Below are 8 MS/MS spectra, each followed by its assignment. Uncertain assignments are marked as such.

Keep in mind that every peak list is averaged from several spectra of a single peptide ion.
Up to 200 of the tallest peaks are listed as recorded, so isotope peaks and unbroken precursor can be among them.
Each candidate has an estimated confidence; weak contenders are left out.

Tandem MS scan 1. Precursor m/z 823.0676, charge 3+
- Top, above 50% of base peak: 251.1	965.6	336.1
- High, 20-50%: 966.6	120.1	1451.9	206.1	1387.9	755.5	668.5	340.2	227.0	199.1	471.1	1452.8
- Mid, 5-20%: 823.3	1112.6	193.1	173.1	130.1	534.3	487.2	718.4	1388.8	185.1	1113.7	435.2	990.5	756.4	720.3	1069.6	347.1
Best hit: MFGYATDETPELM(ox)PLSHVLATK
Estimated probability: 85%
Mods: oxidation on M13; Share of listed intensity explained: 64%
Peak assignments:
ion	m/z
y6	668.5
y7	755.5
y8++	435.2
y9	965.6
y10	1112.6
y13	1451.9
b3	336.1
y1-NH3	130.1
a2	251.1
a4	471.1
F immonium	120.1
y7 isotope	756.4
y9 isotope	966.6
y10 isotope	1113.7
y13 isotope	1452.8

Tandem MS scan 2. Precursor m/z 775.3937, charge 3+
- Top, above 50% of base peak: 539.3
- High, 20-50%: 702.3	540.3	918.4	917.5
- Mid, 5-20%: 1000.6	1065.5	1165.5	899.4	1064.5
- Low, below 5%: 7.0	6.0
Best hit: M(ox)IPTKPM(ox)VVETFSQ(deam)YPPLGR
Estimated probability: 60%
Peak assignments:
ion	m/z
y5	539.3
y6	702.3
y8	918.4
y9	1065.5
y5 isotope	540.3

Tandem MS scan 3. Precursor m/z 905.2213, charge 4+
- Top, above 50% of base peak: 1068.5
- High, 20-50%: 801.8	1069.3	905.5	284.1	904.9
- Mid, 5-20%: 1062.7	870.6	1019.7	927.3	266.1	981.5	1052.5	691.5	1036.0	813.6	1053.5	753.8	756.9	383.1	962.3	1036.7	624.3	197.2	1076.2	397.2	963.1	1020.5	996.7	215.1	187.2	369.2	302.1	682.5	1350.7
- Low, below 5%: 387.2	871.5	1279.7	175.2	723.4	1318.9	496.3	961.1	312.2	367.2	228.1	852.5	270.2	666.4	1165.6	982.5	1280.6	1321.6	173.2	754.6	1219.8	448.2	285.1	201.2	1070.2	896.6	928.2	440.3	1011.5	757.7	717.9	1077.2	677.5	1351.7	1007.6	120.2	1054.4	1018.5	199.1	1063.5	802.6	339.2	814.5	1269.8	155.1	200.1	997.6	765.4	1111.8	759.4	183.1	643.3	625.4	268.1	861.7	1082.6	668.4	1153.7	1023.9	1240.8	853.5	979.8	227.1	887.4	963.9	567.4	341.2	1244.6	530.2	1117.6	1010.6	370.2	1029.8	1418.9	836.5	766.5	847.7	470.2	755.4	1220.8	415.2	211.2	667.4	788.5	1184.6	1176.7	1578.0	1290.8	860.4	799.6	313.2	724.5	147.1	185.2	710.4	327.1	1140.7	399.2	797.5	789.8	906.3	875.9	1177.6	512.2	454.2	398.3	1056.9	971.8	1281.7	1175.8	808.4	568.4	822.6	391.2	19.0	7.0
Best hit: LTSLPPGDSIVVASSFSHMLN(deam)LANLAEEVQIAHR
Estimated probability: 55%
Not ruled out: LTSLPPGDSIVVASSFSHMLNLAN(deam)LAEEVQIAHR (prob. 45%)
The peaks do not settle the modification site.
Peak assignments for the leading candidate:
ion	m/z
y1	175.2
y2	312.2
y3	383.1
y4	496.3
y5	624.3
y6	723.4
y7	852.5
y9	1052.5
y10	1165.6
y11	1279.7
y12	1350.7
y21++	1184.6
y30+++	1068.5
b2	215.1
b3	302.1
b4	415.2
b5	512.2
b7	666.4
b3-H2O	284.1
b4-H2O	397.2
b21-H2O++	1069.3
a2	187.2
y8 or b10	981.5
y30-H2O+++ or b11-H2O	1062.7
b4-H2O isotope	398.3
y5 isotope	625.4
b7 isotope	667.4
y6 isotope	724.5
y7 isotope	853.5
y9 isotope	1053.5
y11 isotope	1280.6
y12 isotope	1351.7

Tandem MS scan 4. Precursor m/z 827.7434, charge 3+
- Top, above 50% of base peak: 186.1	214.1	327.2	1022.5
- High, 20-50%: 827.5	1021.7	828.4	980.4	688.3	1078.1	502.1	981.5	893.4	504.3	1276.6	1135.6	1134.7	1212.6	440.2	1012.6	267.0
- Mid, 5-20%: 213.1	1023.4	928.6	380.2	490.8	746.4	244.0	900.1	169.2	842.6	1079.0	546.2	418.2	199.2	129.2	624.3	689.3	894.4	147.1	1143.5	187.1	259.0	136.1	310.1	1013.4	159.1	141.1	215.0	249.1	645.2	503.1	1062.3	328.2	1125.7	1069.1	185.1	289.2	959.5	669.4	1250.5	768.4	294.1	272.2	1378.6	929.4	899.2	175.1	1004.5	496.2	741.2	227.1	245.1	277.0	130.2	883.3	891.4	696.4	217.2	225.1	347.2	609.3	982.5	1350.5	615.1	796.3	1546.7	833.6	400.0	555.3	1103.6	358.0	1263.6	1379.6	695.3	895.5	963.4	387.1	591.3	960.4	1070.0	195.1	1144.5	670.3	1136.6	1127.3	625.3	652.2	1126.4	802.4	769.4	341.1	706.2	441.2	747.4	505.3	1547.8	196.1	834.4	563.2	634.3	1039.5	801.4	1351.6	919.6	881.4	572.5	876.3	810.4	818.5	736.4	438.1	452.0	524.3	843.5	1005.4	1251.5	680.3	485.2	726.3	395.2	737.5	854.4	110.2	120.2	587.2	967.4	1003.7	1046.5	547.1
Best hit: NVIIWGN(deam)HSSTQYPDVNHATVK
Estimated probability: 98%
Mods: deamidation on N7; Share of listed intensity explained: 39%
Peak assignments:
ion	m/z
y1	147.1
y3	347.2
y4	418.2
y5	555.3
y6	669.4
y7	768.4
y9	980.4
y9++	490.8
y10	1143.5
y14	1546.7
y15++	842.6
y16++	900.1
y17++	928.6
y18++	1021.7
y19++	1078.1
y20++	1134.7
b2	214.1
b3	327.2
b4	440.2
b9	1022.5
y9-NH3	963.4
y18-H2O++	1012.6
y19-H2O++	1069.1
b3-NH3	310.1
b5-NH3	609.3
b9-H2O	1004.5
a2	186.1
Y immonium	136.1
W immonium	159.1
b4 isotope	441.2
y9 isotope	981.5
b9 isotope	1023.4
y10 isotope	1144.5
y14 isotope	1547.8

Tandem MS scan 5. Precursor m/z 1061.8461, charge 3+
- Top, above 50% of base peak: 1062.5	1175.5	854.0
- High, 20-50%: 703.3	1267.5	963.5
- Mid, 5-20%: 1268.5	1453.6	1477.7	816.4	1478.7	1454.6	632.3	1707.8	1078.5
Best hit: QLRPYM(ox)ESM(ox)VPLPGVYDPDFIAANQGSR
Estimated probability: 90%
Mods: oxidation on M6 and oxidation on M9; Share of listed intensity explained: 74%
Peak assignments:
ion	m/z
y6	632.3
y7	703.3
y8	816.4
y9	963.5
y10	1078.5
y11	1175.5
y13	1453.6
y16++	854.0
b10	1267.5
b12	1477.7
b10 isotope	1268.5
y13 isotope	1454.6
b12 isotope	1478.7

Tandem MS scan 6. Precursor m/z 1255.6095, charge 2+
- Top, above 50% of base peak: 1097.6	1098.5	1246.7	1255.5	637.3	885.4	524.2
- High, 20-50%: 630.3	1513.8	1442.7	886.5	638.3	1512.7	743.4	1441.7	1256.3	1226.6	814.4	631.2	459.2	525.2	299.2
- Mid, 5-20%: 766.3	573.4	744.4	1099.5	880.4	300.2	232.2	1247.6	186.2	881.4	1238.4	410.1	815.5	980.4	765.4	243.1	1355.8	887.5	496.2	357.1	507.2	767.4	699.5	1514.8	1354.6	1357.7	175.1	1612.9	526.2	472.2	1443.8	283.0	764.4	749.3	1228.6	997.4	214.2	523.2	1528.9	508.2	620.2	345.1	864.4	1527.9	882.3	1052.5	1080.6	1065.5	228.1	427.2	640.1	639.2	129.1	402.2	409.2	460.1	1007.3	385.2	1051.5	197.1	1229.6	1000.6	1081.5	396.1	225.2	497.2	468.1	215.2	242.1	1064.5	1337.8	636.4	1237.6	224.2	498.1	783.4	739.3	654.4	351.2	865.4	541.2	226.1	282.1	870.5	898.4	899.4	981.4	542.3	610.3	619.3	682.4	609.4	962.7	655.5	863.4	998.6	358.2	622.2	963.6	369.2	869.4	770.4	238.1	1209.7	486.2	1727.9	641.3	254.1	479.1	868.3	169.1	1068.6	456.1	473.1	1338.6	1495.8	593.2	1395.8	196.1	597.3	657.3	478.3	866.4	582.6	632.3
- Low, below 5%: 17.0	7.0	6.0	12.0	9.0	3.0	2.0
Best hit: QLGQNLEDVASQ(deam)EPDAALGNGGLGR
Estimated probability: 98%
Mods: deamidation on Q12; Share of listed intensity explained: 53%
Peak assignments:
ion	m/z
y1	175.1
y2	232.2
y3	345.1
y4	402.2
y5	459.2
y6	573.4
y7	630.3
y8	743.4
y9	814.4
y10	885.4
y11	1000.6
y12	1097.6
y13	1226.6
y14	1355.8
y15	1442.7
y16	1513.8
y17	1612.9
y18	1727.9
y18++	864.4
b2	242.1
b3	299.2
b4	427.2
b5	541.2
b6	654.4
b7	783.4
b8	898.4
b9	997.4
b10	1068.6
y4-NH3	385.2
y12-NH3	1080.6
y14-H2O	1337.8
y16-H2O	1495.8
b2-H2O	224.2
b2-NH3	225.2
b3-NH3	282.1
b4-H2O	409.2
b4-NH3	410.1
b5-H2O	523.2
b5-NH3	524.2
b6-H2O	636.4
b6-NH3	637.3
b7-H2O	765.4
b7-NH3	766.3
b8-H2O	880.4
b9-NH3	980.4
b10-NH3	1051.5
a8	870.5
a2 or y2-H2O	214.2
p-H2O++	1246.7
y5 isotope	460.1
b5-NH3 isotope	525.2
y7 isotope	631.2
y8 isotope	744.4
y9 isotope	815.5
y10 isotope	886.5
b9-NH3 isotope	981.4
b9 isotope	998.6
y15 isotope	1443.8
y16 isotope	1514.8

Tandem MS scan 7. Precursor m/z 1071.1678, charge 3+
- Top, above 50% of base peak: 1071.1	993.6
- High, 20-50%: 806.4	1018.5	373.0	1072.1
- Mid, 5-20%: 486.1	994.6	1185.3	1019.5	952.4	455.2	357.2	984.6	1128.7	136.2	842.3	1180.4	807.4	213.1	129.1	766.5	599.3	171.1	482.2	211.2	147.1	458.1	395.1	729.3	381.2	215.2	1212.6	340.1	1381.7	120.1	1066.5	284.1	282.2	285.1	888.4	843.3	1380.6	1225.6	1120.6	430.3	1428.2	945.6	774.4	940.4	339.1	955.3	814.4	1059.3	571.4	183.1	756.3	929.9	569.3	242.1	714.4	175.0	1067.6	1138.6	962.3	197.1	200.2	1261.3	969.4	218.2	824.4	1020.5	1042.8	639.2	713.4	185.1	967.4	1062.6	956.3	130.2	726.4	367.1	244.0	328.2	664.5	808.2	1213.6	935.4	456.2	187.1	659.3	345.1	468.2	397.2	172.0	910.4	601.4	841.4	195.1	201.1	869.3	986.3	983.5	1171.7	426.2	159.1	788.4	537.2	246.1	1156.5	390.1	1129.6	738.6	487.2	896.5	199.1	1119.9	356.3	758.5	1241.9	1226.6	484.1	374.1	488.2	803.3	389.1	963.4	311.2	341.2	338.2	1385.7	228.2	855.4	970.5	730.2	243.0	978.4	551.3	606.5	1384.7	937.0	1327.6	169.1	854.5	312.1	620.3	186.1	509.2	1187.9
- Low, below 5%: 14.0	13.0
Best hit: LGADPDC(cam)ILN(deam)GVPLEDFGN(deam)GHPDPNLTYAK
Estimated probability: 75%
Not ruled out: LGADPDC(cam)ILN(deam)GVPLEDFGNGHPDPN(deam)LTYAK (prob. 15%); LGADPDC(cam)ILNGVPLEDFGN(deam)GHPDPN(deam)LTYAK (prob. 5%)
The peaks do not settle the modification site.
Peak assignments for the leading candidate:
ion	m/z
y1	147.1
y2	218.2
y3	381.2
y4	482.2
y7	806.4
y9	1018.5
y11	1212.6
y12	1327.6
y13	1384.7
y14++	766.5
y16++	888.4
y18++	993.6
y26++	1428.2
b2	171.1
b3	242.1
b4	357.2
b6	569.3
b7	729.3
b8	842.3
b9	955.3
y1-H2O	129.1
y7-H2O	788.4
b4-H2O	339.1
b6-H2O	551.3
b15-H2O++	774.4
F immonium	120.1
Y immonium	136.2
b7 isotope	730.2
y7 isotope	807.4
b8 isotope	843.3
y9 isotope	1019.5
y11 isotope	1213.6
y13 isotope	1385.7

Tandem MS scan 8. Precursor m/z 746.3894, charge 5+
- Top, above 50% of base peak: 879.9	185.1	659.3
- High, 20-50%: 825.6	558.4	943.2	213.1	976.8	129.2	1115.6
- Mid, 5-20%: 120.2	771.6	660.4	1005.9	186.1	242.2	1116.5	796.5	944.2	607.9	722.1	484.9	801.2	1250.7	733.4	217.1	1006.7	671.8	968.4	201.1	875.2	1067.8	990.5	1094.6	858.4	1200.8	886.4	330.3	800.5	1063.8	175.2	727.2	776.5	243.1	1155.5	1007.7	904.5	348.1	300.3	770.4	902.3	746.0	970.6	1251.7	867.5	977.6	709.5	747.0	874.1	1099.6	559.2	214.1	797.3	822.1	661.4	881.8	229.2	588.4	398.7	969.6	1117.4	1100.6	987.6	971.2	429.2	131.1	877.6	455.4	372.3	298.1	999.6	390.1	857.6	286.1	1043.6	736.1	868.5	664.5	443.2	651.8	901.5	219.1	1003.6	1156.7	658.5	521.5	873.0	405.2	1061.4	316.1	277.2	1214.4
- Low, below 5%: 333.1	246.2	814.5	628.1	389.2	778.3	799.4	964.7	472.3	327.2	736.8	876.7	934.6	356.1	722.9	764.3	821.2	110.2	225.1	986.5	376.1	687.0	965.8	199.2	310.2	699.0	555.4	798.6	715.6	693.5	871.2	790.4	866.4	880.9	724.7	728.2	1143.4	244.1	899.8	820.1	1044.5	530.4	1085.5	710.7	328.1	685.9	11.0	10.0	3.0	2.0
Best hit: LVSEVGKSPEEVFEALKNQ(deam)TVDLVFTAHPTQSAR
Estimated probability: 65%
Not ruled out: LVSEVGKSPEEVFEALKN(deam)QTVDLVFTAHPTQSAR (prob. 35%)
The peaks do not settle the modification site.
From protein: Phosphoenolpyruvate carboxylase 1 (PEP1, P04711); Residues: 150-183; Organism: Zea mays
Peak assignments for the leading candidate:
ion	m/z
y1	175.2
y2	246.2
y3	333.1
y6	659.3
y6++	330.3
y7	796.5
y8	867.5
y9	968.4
y9++	484.9
y10	1115.6
y10++	558.4
y11++	607.9
y13++	722.1
y14++	771.6
y16++	886.4
y20+++	733.4
y21+++	776.5
y22+++	825.6
y27+++	1005.9
y29+++	1067.8
b2	213.1
b3	300.3
b4	429.2
b8	800.5
a2	185.1
b22+++ or b15++	801.2
H immonium	110.2
F immonium	120.2
y6 isotope	660.4
y7 isotope	797.3
y9 isotope	969.6
y10 isotope	1116.5

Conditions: The sample was prepared from Zea mays. Fragmentation technique: HCD. Fragment tolerance: 0.5 m/z.